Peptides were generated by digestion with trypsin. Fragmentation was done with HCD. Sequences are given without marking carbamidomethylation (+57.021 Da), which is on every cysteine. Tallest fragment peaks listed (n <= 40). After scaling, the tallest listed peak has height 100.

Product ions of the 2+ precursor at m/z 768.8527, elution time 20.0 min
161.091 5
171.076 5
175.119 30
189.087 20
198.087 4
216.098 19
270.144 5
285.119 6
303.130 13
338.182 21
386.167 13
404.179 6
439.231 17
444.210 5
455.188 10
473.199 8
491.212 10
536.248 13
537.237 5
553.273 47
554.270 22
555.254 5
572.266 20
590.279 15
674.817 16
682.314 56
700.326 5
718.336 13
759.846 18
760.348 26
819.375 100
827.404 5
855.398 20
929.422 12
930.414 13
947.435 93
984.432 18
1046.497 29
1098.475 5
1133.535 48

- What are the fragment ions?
  175.12 [y1], 338.18 [y2], 439.23 [y3], 553.27 [y4], 682.31 [y5], 819.38 [y6], 947.44 [y7], 1046.50 [y8], 1133.54 [y9], 674.82 [y11²⁺], 189.09 [b2], 404.18 [b4], 491.21 [b5], 590.28 [b6], 718.34 [b7], 855.40 [b8], 984.43 [b9], 1098.48 [b10], 536.25 [y4-NH3], 929.42 [y7-H2O], 930.41 [y7-NH3], 171.08 [b2-H2O], 386.17 [b4-H2O], 473.20 [b5-H2O], 572.27 [b6-H2O], 700.33 [b7-H2O], 161.09 [a2], 827.40 [a8], 759.85 [parent-H2O²⁺], 760.35 [parent-NH3²⁺], 198.09 [int SQ-H2O], 216.10 [int SQ], 285.12 [int SSQ-H2O], 303.13 [int SSQ]

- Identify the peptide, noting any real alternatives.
  1) TSSQSVQHENTYR	99%

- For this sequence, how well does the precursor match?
  The expected m/z is 768.8555, making the error -3.6 ppm.

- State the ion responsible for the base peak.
  It is y6 at m/z 819.375: the last 6 residues (HENTYR), charge 1+.

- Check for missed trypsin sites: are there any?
  There are none.

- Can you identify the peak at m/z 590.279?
  m/z 590.279 = b6; the first 6 residues (TSSQSV), charge 1+.